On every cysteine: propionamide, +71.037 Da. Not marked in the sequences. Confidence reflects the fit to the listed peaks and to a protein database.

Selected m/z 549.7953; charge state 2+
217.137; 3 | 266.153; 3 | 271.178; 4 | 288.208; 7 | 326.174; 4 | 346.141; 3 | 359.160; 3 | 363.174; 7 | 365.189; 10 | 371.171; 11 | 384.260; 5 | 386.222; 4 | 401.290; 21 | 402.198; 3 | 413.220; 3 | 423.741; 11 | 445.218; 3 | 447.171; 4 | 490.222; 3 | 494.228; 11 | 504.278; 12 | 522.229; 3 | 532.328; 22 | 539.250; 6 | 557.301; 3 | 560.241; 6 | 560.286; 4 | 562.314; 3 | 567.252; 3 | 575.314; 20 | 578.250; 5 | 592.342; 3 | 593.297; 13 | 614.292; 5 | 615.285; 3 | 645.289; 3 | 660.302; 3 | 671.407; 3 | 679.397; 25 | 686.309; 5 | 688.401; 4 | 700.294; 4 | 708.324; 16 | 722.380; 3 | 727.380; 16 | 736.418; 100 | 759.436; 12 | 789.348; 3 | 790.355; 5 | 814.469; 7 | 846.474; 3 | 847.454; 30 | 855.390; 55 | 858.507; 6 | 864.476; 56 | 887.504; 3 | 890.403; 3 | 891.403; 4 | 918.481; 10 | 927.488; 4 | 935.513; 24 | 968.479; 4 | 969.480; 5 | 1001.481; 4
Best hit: YAQGFMLLR (confident, 99%)
Matched intensity: 47%; Bonds covered: 6 of 8; Protein match: 6-phosphogluconate dehydrogenase, decarboxylating (PGD, P52209); Observed mass: 1097.576 Da; Termini: one end was not made by the enzyme
Fragment matches:
736.42,y6
864.48,y7
847.45,y7-NH3
679.40,y5
935.51,y8
532.33,y4
401.29,y3
918.48,y8-NH3
384.26,y3-NH3
271.18,y2-NH3
567.25,b5
346.14,b3-NH3

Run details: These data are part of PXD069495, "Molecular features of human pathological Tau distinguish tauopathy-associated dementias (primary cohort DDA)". Origin (species): Homo sapiens. The digestion used trypsin. Acquisition was done on timsTOF Pro.